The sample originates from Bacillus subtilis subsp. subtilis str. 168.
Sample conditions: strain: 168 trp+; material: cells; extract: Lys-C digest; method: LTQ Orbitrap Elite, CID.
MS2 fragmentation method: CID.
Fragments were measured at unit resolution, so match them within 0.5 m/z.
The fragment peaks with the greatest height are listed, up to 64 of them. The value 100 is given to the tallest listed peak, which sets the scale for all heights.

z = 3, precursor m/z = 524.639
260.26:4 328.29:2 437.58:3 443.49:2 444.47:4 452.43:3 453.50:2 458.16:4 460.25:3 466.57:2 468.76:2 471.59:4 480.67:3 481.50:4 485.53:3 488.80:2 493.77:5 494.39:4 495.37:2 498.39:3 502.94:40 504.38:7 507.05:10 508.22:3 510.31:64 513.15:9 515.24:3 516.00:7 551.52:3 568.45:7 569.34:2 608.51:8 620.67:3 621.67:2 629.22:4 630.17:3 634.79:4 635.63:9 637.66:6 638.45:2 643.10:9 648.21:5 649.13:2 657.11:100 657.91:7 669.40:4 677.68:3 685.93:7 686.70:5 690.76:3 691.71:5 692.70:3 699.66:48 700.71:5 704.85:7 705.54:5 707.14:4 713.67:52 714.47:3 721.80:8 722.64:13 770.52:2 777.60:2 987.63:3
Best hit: (carb)-VRLRSFTTPPNLK
Match probability: 25%
Also possible: another sequence or form, 75%
What each peak is: 260.26: y2 | 502.94: y9 2+ or b8 2+ | 657.11: b11 2+ | 669.40: y6 | 713.67: b12 2+ | 770.52: y7